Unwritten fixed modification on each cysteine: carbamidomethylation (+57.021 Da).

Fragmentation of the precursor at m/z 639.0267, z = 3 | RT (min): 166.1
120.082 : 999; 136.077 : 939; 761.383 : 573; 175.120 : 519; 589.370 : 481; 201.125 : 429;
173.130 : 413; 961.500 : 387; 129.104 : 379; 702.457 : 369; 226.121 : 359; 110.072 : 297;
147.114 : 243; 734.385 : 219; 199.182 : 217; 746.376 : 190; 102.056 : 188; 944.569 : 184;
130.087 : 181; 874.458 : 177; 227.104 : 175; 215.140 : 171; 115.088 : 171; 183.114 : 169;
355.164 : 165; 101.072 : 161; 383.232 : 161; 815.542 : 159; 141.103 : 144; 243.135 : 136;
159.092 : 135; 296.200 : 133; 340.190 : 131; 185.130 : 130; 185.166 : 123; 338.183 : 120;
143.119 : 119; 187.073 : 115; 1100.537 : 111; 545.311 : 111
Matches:
1. DKYPELPQELLSTLLR [0.90]
PTMs: none
Chemical formula: C87H143N21O27
Intensity explained: 37%
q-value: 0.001
From protein: Glutamate decarboxylase (GAD1, A0A1D8PF79)
Location: 441-456
Residues the ladder does not order: D1-L6, P7-E9, S12-L15
Annotated peaks:
120.082 : 999 = unknown; 136.077 : 939 = Y immonium; 761.383 : 573 = unknown; 175.120 : 519 = y1+; 589.370 : 481 = y5+; 201.125 : 429 = unknown;
173.130 : 413 = unknown; 961.500 : 387 = unknown; 129.104 : 379 = unknown; 702.457 : 369 = y6+; 226.121 : 359 = b2-H2O+; 110.072 : 297 = unknown;
147.114 : 243 = unknown; 734.385 : 219 = unknown; 199.182 : 217 = unknown; 746.376 : 190 = b6+; 102.056 : 188 = E immonium; 944.569 : 184 = unknown;
130.087 : 181 = unknown; 874.458 : 177 = unknown; 227.104 : 175 = b2-NH3+; 215.140 : 171 = unknown; 115.088 : 171 = unknown; 183.114 : 169 = unknown;
355.164 : 165 = int PQE; 101.072 : 161 = Q immonium; 383.232 : 161 = unknown; 815.542 : 159 = y7+; 141.103 : 144 = unknown; 243.135 : 136 = unknown;
159.092 : 135 = unknown; 296.200 : 133 = unknown; 340.190 : 131 = int PEL; 185.130 : 130 = unknown; 185.166 : 123 = unknown; 338.183 : 120 = unknown;
143.119 : 119 = unknown; 187.073 : 115 = unknown; 1100.537 : 111 = b9+; 545.311 : 111 = unknown

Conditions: The sample comes from Candida albicans. Sample details: material: isolated mitochondria; extract: FASP trypsin digest. Proteins were cut into peptides with trypsin. Fragmentation was carried out by HCD, with LTQ Orbitrap Elite as the instrument.